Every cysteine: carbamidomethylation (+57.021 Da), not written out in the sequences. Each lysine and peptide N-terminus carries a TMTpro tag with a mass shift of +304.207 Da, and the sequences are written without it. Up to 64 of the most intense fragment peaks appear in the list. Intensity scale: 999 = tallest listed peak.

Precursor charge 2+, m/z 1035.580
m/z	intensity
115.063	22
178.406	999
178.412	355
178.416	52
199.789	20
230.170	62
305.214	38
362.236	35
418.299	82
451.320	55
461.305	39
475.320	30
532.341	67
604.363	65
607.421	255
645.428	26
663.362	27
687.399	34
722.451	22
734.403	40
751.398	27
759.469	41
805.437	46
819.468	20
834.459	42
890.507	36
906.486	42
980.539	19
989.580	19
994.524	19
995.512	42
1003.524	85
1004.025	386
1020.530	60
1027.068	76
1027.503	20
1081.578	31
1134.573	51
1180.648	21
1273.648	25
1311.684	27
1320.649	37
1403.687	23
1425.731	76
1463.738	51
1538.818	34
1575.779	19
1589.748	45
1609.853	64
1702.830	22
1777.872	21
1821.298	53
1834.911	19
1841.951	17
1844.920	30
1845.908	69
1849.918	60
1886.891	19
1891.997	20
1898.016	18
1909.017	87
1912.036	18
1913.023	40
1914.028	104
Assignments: 305.214 whole tag, 362.236 b1, 461.305 b2, 532.341 b3, 607.421 y2, 645.428 b4, 722.451 y3, 759.469 b5, 805.437 y11++, 834.459 y4-NH3, 890.507 b6, 980.539 y5, 989.580 b7, 1027.068 precursor-NH3++, 1081.578 y6, 1180.648 y7, 1311.684 y8, 1425.731 y9, 1463.738 b11, 1538.818 y10, 1609.853 y11
ID: GVAINMVTEEDKR - almost certain, 99%
Elemental formula: C76[13C]14H154N20[15N]4O28S
Bond coverage: 10 of 12
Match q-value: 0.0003
Source protein: Eukaryotic initiation factor 4A-I (EIF4A1, P60842)
Location: 370-382
Taxon: Homo sapiens
Order not fixed by the main ion series: K12-R13

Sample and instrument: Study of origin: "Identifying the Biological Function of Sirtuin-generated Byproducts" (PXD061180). The sample is from Homo sapiens. The sample: strain: HCT116; material: cell lysate; extract: soluble fraction after 48-58 °C heat gradient; multiplexed treatments: water control, O-acetyl-ADP-ribose, ADP-ribose, nicotinamide, NAD, AMP (1 mM each). Enzyme: trypsin. Acquisition: HCD on Orbitrap Fusion Lumos.